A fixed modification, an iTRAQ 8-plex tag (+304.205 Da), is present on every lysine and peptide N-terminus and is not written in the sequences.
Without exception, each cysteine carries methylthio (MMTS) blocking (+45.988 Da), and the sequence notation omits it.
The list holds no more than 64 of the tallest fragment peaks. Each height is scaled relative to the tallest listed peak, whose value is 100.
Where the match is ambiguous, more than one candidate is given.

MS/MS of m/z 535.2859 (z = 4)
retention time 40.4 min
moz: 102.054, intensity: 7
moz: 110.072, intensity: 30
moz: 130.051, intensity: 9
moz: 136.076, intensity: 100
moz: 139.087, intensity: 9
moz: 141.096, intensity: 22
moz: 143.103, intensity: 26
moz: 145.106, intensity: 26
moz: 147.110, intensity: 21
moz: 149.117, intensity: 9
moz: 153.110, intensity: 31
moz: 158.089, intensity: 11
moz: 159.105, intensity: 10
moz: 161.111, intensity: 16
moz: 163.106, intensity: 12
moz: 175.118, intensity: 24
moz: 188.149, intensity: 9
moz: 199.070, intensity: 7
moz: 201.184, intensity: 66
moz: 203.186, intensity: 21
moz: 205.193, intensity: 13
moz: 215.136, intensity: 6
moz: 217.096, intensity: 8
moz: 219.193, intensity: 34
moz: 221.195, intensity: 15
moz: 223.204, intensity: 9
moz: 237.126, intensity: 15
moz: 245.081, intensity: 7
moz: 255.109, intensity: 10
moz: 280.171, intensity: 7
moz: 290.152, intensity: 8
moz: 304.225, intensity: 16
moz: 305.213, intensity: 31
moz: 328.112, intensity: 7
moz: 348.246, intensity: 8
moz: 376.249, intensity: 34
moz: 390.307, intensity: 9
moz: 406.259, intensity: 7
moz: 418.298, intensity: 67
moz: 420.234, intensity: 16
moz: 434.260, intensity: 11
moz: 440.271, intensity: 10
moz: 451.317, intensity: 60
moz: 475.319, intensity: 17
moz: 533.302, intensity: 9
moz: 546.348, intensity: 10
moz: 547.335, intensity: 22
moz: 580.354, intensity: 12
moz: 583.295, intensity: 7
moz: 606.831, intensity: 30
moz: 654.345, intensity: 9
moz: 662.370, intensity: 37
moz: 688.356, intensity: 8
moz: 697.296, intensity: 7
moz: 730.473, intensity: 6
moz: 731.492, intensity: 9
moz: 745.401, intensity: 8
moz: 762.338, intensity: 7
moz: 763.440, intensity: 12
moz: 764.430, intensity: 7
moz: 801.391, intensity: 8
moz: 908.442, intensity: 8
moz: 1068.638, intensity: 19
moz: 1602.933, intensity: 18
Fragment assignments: 102.05 E immonium | 136.08 Y immonium | 305.21 whole tag | 390.31 a1 | 418.30 b1 | 451.32 y1 | 533.30 y6²⁺ | 547.34 b2 | 580.35 y2 | 606.83 y7²⁺ | 662.37 b3 | 688.36 y8²⁺ | 745.40 b4-H2O
Best hit: LEDTYFDRDVEK (confidence 99%)
Modified residues: only the fixed ones | Elemental formula: C81[13C]14H148N22[15N]2O31 | Precursor mass error: -0.4 ppm | Bonds covered: 8 of 11 | Source protein: Hydroxymethylglutaryl-CoA synthase, cytoplasmic (HMGCS1, Q01581) | Protein's organism: Homo sapiens | Neutral mass: 2137.114 Da | Residues whose order the peaks leave open: D7-V10

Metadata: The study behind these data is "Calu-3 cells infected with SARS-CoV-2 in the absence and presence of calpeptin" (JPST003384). Sample organism: Homo sapiens. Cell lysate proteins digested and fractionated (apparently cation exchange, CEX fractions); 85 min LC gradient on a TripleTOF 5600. Conditions of this sample: strain: Calu-3; material: cells. Proteins were digested with trypsin. The mass spectrometer used for acquisition was TripleTOF 5600.